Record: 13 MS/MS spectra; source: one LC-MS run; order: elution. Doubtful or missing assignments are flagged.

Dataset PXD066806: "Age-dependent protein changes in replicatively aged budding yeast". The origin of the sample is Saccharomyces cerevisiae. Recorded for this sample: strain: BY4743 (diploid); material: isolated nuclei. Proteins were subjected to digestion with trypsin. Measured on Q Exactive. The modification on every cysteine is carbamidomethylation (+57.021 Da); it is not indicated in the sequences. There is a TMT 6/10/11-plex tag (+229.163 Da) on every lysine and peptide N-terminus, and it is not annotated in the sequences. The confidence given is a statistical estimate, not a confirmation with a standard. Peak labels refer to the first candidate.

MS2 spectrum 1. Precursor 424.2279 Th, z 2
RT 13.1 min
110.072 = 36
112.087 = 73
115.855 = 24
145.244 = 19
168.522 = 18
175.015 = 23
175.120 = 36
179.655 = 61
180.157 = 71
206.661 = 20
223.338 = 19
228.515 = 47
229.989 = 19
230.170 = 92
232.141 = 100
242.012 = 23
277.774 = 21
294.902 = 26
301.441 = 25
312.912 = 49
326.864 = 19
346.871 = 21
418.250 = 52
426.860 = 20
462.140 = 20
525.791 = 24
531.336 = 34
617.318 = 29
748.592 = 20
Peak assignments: no assignments
Leading candidate: no reliable match

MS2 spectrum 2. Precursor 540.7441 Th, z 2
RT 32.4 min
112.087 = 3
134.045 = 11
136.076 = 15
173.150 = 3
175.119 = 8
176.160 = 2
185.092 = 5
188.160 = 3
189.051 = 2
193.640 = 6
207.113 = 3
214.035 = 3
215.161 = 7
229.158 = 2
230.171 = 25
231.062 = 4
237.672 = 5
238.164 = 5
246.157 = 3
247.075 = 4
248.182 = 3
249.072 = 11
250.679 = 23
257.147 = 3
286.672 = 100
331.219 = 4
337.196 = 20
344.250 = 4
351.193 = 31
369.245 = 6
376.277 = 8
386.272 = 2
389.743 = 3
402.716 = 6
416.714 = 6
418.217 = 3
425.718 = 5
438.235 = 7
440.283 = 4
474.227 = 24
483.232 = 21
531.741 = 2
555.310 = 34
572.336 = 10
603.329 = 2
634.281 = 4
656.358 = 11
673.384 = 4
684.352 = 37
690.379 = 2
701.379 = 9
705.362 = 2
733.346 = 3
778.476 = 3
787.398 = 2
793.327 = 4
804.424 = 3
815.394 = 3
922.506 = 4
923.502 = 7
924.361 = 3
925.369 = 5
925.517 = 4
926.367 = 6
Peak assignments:
134.045 y1 +D
249.072 y2 +D
386.272 b1 +R
572.336 b3 +AD
701.379 b4 +E
351.193 b4(2+)
416.714 b5(2+) +M
474.227 b6(2+) +D
231.062 y2-H2O
440.283 b2-NH3
555.310 b3-NH3
684.352 b4-NH3
815.394 b5-NH3
673.384 a4
531.741 precursor-H2O(2+)
112.087 immonium R-NH3
230.171 intact tag
Leading candidate: RADEMDD (confidence 70%); else none of these (confidence 30%)

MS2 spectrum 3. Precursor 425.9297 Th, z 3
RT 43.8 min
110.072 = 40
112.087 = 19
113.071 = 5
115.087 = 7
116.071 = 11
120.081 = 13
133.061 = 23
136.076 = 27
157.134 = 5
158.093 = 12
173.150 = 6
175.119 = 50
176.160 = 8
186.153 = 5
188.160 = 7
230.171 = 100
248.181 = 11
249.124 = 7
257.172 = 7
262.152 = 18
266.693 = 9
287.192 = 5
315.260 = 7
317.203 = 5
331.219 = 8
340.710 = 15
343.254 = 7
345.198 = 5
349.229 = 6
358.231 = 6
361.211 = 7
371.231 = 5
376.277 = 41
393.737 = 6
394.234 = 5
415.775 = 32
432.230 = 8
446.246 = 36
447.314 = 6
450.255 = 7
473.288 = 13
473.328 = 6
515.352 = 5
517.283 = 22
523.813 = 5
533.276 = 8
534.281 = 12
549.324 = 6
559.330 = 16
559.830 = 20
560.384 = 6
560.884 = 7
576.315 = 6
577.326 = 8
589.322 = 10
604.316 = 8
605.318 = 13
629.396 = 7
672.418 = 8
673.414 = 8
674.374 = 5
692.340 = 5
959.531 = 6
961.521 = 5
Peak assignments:
175.119 y1 +R
331.219 y2 +R
446.246 y3 +D
559.330 y4 +L
672.418 y5 +I
393.737 y6(2+) +N
343.254 b1 +L
158.093 y1-NH3
315.260 a1
112.087 immonium R-NH3
120.081 immonium F
230.171 intact tag
Leading candidate: LFNILDRR (confidence 90%)
Mods: only the fixed ones
Source protein: RNA-binding protein MIP6 (MIP6, P38760)
Protein's organism: Saccharomyces cerevisiae
Residues the ladder does not order: none

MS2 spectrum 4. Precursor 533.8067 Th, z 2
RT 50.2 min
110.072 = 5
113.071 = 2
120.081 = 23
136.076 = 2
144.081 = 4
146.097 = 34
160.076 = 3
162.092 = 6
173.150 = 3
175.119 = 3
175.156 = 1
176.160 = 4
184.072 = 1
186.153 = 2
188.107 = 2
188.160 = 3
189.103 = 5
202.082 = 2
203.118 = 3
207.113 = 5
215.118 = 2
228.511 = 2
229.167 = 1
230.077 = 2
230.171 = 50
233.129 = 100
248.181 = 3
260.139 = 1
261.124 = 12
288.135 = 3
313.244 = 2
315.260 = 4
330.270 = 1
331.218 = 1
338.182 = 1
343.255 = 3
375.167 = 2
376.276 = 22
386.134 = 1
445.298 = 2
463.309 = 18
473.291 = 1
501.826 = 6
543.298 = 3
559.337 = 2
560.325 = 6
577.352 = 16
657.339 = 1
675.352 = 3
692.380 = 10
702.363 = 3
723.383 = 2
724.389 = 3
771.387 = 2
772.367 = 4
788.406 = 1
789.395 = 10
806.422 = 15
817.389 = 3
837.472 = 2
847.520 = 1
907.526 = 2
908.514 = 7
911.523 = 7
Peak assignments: no assignments
Leading candidate: no reliable match

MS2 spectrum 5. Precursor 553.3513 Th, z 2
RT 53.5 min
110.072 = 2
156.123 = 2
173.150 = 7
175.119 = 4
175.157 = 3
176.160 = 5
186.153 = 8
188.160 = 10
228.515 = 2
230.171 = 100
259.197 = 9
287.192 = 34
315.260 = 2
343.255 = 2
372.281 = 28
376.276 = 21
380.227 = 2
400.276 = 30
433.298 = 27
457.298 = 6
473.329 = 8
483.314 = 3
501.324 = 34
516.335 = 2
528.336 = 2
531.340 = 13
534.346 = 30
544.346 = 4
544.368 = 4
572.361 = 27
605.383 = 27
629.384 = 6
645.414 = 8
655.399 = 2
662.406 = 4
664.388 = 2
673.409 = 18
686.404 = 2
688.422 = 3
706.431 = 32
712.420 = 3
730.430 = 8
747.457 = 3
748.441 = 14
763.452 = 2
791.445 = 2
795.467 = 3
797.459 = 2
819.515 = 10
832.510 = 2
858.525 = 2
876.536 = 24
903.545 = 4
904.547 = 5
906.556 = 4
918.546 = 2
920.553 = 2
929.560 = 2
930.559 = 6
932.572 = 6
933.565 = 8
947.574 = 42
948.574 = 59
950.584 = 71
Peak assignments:
376.276 y1 +K
433.298 y2 +G
534.346 y3 +T
605.383 y4 +A
706.431 y5 +T
819.515 y6 +L
287.192 b1 +G
400.276 b2 +L
501.324 b3 +T
572.361 b4 +A
673.409 b5 +T
730.430 b6 +G
516.335 y3-H2O
688.422 y5-H2O
483.314 b3-H2O
655.399 b5-H2O
712.420 b6-H2O
259.197 a1
372.281 a2
473.329 a3
544.368 a4
645.414 a5
544.346 precursor-H2O(2+)
230.171 intact tag
Leading candidate: GLTATGK (confidence 90%)
Mods: only the fixed ones
Residues the ladder does not order: none

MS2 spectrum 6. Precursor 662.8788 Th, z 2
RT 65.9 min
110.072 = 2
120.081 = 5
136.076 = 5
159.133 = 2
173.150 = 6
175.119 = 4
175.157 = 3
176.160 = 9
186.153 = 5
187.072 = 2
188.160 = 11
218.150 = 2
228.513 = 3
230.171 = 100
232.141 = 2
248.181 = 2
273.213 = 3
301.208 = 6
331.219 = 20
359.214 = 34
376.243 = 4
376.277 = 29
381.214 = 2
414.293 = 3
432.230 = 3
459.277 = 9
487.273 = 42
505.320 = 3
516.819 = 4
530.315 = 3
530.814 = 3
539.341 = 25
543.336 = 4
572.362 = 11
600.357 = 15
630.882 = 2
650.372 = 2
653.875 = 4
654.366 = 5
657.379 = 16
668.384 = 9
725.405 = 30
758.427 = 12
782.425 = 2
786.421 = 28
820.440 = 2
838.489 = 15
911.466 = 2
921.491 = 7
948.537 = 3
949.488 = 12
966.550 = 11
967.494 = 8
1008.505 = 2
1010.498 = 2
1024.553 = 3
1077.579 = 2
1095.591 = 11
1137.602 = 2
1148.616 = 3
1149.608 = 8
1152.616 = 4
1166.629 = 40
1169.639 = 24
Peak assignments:
376.277 y1 +K
505.320 y2 +E
668.384 y3 +Y
782.425 y4 +N
911.466 y5 +E
1024.553 y6 +L
301.208 b1 +A
414.293 b2 +L
543.336 b3 +E
657.379 b4 +N
820.440 b5 +Y
949.488 b6 +E
650.372 y3-H2O
273.213 a1
921.491 a6
653.875 precursor-H2O(2+)
654.366 precursor-NH3(2+)
136.076 immonium Y
230.171 intact tag
Leading candidate: ALENYEK (confidence 90%)
Mods: only the fixed ones
Source protein: Ribosome assembly protein 4 (RSA4, P25382)
Protein's organism: Saccharomyces cerevisiae
Residues the ladder does not order: none

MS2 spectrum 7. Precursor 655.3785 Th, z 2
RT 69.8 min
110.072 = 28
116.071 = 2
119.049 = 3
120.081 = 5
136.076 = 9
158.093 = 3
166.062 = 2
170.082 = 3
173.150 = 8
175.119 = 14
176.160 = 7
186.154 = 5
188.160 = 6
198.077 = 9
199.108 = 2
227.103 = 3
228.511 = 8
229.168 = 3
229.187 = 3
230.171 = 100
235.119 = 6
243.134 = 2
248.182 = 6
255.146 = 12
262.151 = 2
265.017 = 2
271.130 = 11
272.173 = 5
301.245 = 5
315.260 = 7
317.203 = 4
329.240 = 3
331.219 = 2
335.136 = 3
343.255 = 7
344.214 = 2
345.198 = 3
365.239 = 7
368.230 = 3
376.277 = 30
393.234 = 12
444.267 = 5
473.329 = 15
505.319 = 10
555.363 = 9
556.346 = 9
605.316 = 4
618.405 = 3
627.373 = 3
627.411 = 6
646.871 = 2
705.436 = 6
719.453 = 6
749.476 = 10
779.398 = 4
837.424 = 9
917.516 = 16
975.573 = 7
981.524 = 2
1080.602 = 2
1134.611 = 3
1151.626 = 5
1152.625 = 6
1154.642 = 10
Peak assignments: no assignments
Leading candidate: not identified

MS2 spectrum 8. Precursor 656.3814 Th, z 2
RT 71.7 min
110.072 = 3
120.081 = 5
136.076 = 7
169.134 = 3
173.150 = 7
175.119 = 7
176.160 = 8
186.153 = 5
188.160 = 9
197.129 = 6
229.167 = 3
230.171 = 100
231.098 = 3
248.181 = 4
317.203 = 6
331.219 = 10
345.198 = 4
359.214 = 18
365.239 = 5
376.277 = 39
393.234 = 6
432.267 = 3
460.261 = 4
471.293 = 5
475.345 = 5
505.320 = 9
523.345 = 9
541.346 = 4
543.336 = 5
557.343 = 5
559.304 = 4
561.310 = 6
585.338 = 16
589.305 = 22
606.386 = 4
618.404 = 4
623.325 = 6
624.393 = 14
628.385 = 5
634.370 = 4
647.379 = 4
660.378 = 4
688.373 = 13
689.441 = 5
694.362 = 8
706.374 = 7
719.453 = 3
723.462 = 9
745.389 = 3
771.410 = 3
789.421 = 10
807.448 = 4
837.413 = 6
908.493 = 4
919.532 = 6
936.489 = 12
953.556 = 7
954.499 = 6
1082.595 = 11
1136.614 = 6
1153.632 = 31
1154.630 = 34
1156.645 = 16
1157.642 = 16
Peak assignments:
376.277 y1 +K
505.320 y2 +E
618.404 y3 +L
689.441 y4 +A
919.532 y6 +TE
393.234 b1 +Y
623.325 b3 +TE
694.362 b4 +A
807.448 b5 +L
936.489 b6 +E
365.239 a1
908.493 a6
647.379 precursor-H2O(2+)
136.076 immonium Y
230.171 intact tag
Leading candidate: YTEALEK (confidence 55%); else none of these (confidence 45%)

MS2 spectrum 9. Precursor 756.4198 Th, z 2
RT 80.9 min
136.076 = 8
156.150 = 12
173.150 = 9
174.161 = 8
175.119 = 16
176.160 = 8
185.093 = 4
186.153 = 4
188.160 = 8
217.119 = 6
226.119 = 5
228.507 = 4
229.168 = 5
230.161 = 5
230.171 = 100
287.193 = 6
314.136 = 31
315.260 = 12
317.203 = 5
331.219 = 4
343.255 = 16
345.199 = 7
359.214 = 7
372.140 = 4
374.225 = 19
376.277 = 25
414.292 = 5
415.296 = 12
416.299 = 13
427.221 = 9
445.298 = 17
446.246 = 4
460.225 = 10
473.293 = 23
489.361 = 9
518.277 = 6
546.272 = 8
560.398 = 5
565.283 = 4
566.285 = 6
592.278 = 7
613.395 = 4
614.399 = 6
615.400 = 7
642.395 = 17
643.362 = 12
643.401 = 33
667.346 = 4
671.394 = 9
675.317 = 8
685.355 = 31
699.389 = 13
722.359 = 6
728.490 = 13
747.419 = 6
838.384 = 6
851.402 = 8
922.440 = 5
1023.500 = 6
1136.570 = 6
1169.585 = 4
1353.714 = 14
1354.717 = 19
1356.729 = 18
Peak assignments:
376.277 y1 +K
489.361 y2 +L
317.203 b1 +S
446.246 b2 +E
722.359 b4 +FE
851.402 b5 +E
922.440 b6 +A
1136.570 b8 +TL
747.419 precursor-H2O(2+)
230.171 intact tag
Leading candidate: SEFEEATLK (confidence 90%)
Mods: only the fixed ones
Source protein: Myosin-1 (MYO1, P08964)
Protein's organism: Saccharomyces cerevisiae
Residues the ladder does not order: F3-E4

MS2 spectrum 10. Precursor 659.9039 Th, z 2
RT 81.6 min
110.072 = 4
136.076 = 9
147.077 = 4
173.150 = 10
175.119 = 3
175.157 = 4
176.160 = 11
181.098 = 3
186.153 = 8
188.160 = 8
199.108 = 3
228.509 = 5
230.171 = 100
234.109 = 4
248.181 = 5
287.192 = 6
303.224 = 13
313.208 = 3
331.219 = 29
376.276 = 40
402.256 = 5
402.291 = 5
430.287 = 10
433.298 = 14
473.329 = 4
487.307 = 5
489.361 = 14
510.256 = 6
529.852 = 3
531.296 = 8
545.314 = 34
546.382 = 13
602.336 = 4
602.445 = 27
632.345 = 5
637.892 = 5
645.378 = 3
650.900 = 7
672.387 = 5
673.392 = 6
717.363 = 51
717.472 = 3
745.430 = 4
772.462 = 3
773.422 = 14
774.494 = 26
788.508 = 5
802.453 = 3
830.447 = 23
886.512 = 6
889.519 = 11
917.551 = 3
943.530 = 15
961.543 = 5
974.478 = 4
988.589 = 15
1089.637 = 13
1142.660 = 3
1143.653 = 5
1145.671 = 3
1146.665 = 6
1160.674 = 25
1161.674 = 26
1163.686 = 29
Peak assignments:
376.276 y1 +K
433.298 y2 +G
546.382 y3 +L
788.508 y5 +EI
917.551 y6 +E
988.589 y7 +A
331.219 b1 +T
402.256 b2 +A
531.296 b3 +E
773.422 b5 +EI
886.512 b6 +L
943.530 b7 +G
303.224 a1
745.430 a5
650.900 precursor-H2O(2+)
230.171 intact tag
Leading candidate: TAEEILGK (confidence 80%); else none of these (confidence 20%)

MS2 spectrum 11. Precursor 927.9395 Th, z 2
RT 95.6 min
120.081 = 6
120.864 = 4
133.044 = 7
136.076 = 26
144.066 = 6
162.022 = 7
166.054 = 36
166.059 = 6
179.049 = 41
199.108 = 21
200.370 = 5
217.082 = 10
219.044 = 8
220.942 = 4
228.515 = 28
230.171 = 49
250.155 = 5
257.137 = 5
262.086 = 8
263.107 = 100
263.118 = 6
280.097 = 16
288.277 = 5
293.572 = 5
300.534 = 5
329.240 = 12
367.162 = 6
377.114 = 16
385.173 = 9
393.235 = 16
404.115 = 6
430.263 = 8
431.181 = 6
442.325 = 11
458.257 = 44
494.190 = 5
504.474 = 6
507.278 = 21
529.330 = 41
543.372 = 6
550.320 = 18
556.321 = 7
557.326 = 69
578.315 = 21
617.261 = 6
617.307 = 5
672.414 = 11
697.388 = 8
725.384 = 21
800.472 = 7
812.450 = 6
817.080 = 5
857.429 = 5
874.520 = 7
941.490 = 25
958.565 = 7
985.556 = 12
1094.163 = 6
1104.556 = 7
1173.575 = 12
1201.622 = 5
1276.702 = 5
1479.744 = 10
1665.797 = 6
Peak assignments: no assignments
Leading candidate: no confident match

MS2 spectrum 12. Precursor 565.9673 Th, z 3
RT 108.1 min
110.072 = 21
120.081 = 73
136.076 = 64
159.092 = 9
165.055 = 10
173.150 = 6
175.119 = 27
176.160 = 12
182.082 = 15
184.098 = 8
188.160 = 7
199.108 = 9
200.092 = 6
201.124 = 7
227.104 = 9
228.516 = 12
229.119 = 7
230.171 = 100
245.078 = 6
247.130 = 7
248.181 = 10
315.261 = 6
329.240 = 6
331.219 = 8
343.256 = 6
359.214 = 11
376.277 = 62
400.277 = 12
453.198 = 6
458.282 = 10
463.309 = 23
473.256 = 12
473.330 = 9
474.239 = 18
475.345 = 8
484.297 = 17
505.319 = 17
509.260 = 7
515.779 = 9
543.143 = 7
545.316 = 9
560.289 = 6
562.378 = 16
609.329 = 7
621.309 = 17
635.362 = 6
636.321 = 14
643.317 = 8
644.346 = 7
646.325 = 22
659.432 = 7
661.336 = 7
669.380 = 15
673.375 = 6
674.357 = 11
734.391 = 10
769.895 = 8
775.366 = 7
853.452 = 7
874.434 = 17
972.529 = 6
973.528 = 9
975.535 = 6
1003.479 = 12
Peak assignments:
376.277 y1 +K
463.309 y2 +S
562.378 y3 +V
331.219 b1 +T
646.325 b4 +EAD
874.434 b6 +ID
1003.479 b7 +E
560.289 precursor-NH3(3+)
230.171 intact tag
Leading candidate: TEADIDEMVSK (confidence 95%)
Mods: only the fixed ones
Source protein: Putative aldehyde dehydrogenase-like protein YHR039C (MSC7, P38694)
Protein's organism: Saccharomyces cerevisiae
Residues the ladder does not order: E2-D4, I5-D6

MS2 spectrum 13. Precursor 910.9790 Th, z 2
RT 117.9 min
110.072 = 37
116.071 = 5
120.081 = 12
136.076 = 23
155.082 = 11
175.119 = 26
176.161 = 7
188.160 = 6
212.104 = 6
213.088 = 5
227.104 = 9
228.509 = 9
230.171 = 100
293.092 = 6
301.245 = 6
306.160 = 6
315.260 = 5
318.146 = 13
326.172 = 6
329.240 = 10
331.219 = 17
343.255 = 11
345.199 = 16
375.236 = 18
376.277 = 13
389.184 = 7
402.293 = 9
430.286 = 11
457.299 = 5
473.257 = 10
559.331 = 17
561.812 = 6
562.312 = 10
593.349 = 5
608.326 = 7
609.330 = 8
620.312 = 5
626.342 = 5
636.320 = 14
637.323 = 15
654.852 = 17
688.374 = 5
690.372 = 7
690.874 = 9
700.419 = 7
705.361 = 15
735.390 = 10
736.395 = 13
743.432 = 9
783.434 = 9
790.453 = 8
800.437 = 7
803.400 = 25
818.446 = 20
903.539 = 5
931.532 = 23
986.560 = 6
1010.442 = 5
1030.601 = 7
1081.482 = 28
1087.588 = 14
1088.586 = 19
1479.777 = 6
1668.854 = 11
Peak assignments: no assignments
Leading candidate: unassigned